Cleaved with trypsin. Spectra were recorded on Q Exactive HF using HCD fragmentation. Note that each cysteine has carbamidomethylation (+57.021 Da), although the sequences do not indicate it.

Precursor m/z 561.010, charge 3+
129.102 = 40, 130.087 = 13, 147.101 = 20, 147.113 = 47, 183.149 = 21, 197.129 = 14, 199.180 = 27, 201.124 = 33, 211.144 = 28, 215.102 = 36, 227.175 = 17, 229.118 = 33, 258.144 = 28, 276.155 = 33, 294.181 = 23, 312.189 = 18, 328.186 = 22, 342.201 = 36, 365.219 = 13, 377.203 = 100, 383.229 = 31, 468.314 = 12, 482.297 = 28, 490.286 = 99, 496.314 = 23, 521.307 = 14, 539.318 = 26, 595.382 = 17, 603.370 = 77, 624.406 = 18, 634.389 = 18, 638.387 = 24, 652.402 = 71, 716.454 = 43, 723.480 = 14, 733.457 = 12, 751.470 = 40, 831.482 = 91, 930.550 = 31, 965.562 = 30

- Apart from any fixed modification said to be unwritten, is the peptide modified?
  None to report.

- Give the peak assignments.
  147.113: y1
276.155: y2
377.203: y3
490.286: y4
603.370: y5
716.454: y6
831.482: y7
930.550: y8
211.144: b2
496.314: b5
595.382: b6
652.402: b7
751.470: b8
965.562: b10
129.102: y1-H2O
130.087: y1-NH3
258.144: y2-H2O
634.389: b7-H2O
733.457: b8-H2O
183.149: a2
468.314: a5
624.406: a7
723.480: a8
199.180: internal LI-CO
201.124: internal DL-CO
215.102: internal VD
227.175: internal LI
229.118: internal DL
294.181: internal PLT-H2O
312.189: internal PLT
328.186: internal VDL
342.201: internal DLI
383.229: internal PLTA
482.297: internal PLTAV
539.318: internal PLTAVG

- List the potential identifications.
  LPLTAVGVVDLIITEK - 98%